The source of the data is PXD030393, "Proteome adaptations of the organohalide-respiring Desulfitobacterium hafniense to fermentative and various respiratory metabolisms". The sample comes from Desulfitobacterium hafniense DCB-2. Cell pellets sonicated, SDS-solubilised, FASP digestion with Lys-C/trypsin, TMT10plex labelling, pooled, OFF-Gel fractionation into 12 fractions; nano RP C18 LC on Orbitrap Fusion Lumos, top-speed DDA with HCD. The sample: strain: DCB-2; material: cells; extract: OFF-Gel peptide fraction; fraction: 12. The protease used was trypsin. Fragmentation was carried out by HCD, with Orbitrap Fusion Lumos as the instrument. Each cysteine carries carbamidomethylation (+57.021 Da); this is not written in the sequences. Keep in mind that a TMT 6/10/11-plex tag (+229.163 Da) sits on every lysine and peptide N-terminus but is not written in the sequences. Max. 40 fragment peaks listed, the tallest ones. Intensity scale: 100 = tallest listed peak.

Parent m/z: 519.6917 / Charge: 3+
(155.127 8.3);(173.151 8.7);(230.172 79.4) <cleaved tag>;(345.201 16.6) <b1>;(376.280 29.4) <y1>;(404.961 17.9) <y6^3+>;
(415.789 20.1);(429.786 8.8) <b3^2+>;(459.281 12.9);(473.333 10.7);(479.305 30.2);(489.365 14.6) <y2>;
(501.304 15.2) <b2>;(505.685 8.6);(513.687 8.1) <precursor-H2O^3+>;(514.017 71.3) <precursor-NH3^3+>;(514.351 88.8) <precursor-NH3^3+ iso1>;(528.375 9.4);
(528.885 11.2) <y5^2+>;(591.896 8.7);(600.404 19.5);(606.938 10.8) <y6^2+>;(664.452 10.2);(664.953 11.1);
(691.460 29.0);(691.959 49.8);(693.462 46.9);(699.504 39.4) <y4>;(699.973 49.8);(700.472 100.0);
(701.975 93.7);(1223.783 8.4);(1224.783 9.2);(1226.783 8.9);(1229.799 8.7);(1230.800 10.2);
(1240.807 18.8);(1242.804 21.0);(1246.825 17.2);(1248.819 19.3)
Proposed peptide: DRKPLLK (very strong)
PTMs: only the fixed ones
Chemical formula: C63[13C]12H132N15[15N]3O16
Backbone bonds with an ion: 5 of 6
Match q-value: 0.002
Organism: Desulfitobacterium hafniense
Measured neutral mass: 1556.053 Da